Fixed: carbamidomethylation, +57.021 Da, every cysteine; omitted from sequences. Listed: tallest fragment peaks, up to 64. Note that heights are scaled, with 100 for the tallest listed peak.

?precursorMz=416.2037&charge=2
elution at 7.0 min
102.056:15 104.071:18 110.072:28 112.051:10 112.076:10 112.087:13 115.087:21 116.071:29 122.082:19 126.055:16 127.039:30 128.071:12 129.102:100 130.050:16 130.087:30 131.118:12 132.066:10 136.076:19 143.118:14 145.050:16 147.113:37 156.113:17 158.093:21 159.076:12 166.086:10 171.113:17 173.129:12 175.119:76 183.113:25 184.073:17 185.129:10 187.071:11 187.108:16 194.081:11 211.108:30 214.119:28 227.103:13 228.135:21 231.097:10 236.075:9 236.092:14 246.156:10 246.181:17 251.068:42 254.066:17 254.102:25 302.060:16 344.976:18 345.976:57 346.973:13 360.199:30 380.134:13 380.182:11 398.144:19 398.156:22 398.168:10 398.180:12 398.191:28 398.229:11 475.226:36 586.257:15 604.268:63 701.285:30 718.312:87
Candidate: LNEDNAR (prob. 0.99)
Mods: none | Formula: C32H54N12O14 | Theoretical neutral mass: 830.3882 Da | Intensity explained: 30% | Cleavages seen: 6 of 6 | Termini: one end was not made by the enzyme
Marked peaks: 175.119 y1 | 246.156 y2 | 360.199 y3 | 475.226 y4 | 604.268 y5 | 718.312 y6 | 228.135 b2 | 158.093 y1-NH3 | 701.285 y6-NH3 | 211.108 b2-NH3 | 102.056 immonium E | 112.087 immonium R-NH3

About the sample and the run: Sample conditions: material: painting ground layer (canvas). Proteins were proteolysed with trypsin. These are HCD spectra acquired on Q Exactive HF.